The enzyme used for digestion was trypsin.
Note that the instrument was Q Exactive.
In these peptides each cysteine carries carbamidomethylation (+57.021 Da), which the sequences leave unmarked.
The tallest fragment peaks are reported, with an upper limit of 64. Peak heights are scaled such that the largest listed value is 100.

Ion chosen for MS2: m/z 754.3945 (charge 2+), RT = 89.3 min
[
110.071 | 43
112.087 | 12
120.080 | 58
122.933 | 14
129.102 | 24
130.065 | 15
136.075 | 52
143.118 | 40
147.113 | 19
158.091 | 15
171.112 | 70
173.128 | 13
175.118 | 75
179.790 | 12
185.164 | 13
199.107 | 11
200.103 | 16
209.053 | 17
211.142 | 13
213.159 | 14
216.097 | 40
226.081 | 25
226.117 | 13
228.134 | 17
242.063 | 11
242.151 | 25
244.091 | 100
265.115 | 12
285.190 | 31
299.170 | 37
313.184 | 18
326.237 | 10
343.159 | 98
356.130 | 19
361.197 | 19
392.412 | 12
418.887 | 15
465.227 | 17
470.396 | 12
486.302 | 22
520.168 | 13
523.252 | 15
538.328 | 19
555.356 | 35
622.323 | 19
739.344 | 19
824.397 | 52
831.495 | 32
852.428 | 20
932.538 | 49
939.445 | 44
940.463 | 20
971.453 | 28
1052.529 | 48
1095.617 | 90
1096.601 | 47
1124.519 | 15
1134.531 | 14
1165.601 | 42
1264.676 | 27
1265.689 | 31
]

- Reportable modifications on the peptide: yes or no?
  None.

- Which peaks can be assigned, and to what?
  {"b2+": 244.091, "b3+": 343.159, "y1+": 175.118, "imm(Y)": 136.075, "y8+": 1052.529, "a2+": 216.097, "b2-H2O+": 226.081, "y6+": 852.428, "y2+": 361.197, "y5+": 739.344, "y1-NH3+": 158.091, "imm(R-NH3)": 112.087}

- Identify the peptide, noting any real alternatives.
  NEVILSLSQYWR
Reliability: 99%
Likely interfering peptide: VAAGIYTYLPLGLR, charge 2, m/z 753.94; its peaks: b2+ 171.112, b3+ 242.151, b4+ 299.170, y5+ 555.356, y9+ 1095.617